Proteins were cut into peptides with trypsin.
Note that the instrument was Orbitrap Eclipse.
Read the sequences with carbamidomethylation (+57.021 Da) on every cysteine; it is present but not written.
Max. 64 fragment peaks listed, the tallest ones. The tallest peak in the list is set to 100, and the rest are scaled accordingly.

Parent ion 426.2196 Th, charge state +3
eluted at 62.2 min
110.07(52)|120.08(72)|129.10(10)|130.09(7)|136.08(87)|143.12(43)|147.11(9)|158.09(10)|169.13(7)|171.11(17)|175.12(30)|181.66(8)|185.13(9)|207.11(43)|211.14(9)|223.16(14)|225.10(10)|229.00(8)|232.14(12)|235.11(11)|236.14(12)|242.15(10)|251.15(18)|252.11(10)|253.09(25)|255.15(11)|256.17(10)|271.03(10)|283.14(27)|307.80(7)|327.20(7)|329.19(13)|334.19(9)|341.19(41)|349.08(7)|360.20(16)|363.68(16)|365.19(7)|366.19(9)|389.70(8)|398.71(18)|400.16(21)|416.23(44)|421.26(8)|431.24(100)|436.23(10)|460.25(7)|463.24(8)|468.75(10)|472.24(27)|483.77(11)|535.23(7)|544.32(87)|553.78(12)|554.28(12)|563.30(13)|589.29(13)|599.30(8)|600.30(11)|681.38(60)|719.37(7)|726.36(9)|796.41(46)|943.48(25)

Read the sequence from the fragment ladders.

Precursor m/z 426.2196 at 3+ works out to 1275.637 Da neutral mass.

y ladder (C-terminus first), start = water + proton (19.018):
y1 175.12: +156.10 = R
y2 232.14: +57.02 = G
y3 360.20: +128.06 = Q
y4 431.24: +71.04 = A
y5 544.32: +113.08 = L/I
y6 681.38: +137.06 = H
y7 796.41: +115.03 = D
y8 943.48: +147.07 = F
Spacing between the final y ion and MH+: 333.16 = possibly F + W

Sequence with mass gaps: [333.16]FDHLAQGR. Mass does not tell L from I, so L stands for either.

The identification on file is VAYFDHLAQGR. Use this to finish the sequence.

VAY accounts for the 333.16 gap (calc. 333.169).
Peptide mass: 1275.636 Da (calculated).

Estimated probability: 99%
Peak assignments: {"110.07": "imm H", "120.08": "imm F", "136.08": "imm Y", "143.12": "a2", "158.09": "y1-NH3", "171.11": "b2", "175.12": "y1", "185.13": "LA internal", "207.11": "AY-CO internal", "223.16": "HL-CO internal", "225.10": "DH-CO internal", "232.14": "y2", "235.11": "AY internal", "251.15": "HL internal", "253.09": "DH internal", "341.19": "y6^2+", "360.20": "y3", "389.70": "y7-H2O^2+", "398.71": "y7^2+", "400.16": "FDH internal", "431.24": "y4", "463.24": "b4-H2O", "472.24": "y8^2+", "544.32": "y5", "553.78": "y9^2+", "554.28": "y9^2+ M+1", "589.29": "y10^2+", "681.38": "y6", "796.41": "y7", "943.48": "y8"}
Likely also present: INHAYLFSGPR, 3+, precursor 425.56. Ions: y3 329.19, b3 365.19, y4 416.23, b4 436.23, y5 563.30, b5 599.30